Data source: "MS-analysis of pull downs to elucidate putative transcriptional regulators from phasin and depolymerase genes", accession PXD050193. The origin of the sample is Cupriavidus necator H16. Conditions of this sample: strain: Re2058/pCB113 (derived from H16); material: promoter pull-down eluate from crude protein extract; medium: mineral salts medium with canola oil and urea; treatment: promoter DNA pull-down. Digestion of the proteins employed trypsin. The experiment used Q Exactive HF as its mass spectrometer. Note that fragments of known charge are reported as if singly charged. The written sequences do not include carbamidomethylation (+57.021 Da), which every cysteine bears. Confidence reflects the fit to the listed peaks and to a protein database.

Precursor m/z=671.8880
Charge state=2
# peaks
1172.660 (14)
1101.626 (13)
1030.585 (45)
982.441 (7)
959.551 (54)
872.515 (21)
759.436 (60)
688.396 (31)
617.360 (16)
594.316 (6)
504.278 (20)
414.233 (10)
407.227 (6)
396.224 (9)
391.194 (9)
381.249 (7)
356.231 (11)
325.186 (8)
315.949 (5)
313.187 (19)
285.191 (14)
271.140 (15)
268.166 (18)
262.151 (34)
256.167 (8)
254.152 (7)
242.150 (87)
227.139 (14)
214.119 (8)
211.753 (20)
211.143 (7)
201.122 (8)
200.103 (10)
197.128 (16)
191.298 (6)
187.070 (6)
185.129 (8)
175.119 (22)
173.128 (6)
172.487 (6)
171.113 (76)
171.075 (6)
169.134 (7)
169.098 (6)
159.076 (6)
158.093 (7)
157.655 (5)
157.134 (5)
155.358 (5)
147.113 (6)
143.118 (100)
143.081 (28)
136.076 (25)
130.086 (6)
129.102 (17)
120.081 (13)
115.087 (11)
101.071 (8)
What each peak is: [(175.119, "y1+ +R"), (262.151, "y2+ +S"), (391.194, "y3+ +E"), (504.278, "y4+ +L"), (617.360, "y5+ +I"), (688.396, "y6+ +A"), (759.436, "y7+ +A"), (872.515, "y8+ +L"), (959.551, "y9+ +S"), (1030.585, "y10+ +A"), (1101.626, "y11+ +A"), (1172.660, "y12+ +A"), (171.113, "b2+ +GI"), (242.150, "b3+ +A"), (313.187, "b4+ +A"), (158.093, "y1-NH3+"), (143.118, "a2+"), (285.191, "a4+"), (115.087, "internal AA-CO"), (143.081, "internal AA"), (157.134, "internal IA-CO"), (159.076, "internal AS"), (173.128, "internal SL-CO"), (185.129, "internal IA"), (201.122, "internal SL"), (214.119, "internal AAA"), (256.167, "internal IAA")]
Match: GIAAASLAAILESR
P(correct): 0.99
Mods: none | Formula: C58H103N17O19 | Mass error: -0.1 ppm | Intensity explained: 71% | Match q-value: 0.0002 | Taxon: Cupriavidus necator | Precursor neutral mass: 1341.761 Da